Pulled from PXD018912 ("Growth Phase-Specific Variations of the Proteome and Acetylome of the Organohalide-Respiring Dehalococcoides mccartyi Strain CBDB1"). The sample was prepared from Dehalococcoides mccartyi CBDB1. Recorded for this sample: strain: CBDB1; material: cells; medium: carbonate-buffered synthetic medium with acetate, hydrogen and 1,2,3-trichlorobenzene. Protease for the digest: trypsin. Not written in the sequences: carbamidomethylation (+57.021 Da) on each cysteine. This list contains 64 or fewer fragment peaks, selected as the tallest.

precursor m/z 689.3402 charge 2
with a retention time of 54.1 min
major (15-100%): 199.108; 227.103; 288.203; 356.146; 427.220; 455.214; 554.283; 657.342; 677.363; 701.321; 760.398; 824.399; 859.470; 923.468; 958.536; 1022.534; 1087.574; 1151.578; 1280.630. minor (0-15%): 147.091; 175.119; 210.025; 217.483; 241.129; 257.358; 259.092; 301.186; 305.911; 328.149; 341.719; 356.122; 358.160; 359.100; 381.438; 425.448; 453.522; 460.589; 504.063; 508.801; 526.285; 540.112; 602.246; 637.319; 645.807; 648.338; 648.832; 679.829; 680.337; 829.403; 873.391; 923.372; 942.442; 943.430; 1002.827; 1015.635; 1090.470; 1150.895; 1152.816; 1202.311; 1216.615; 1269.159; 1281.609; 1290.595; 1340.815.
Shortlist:
1. PEEVVM(ox)PYELR	99%
Chemical formula: C61H96N14O20S; Mass error: +0.9 ppm; Intensity explained: 85%; Backbone bonds with an ion: 8 of 10; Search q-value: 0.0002; Species: Dehalococcoides mccartyi; Precursor neutral mass: 1376.666 Da
Labelled peaks: y1 (175.119), a2 (199.108), b2 (227.103), int EE (259.092), y2 (288.203), a3 (328.149), b3 (356.146), int EEV (358.160), a4 (427.220), b4 (455.214), a5 (526.285), b5 (554.283), b6-CH4SO (637.319), prec-CH4SO++ (657.342), y5 (677.363), prec-H2O++ (680.337), b6 (701.321), y6-CH4SO (760.398), y6 (824.399), y7-CH4SO (859.470), y7 (923.468), b8-H2O (943.430), y8-CH4SO (958.536), y8 (1022.534), y9-CH4SO (1087.574), b9 (1090.470), y9 (1151.578), y10-CH4SO (1216.615), y10 (1280.630)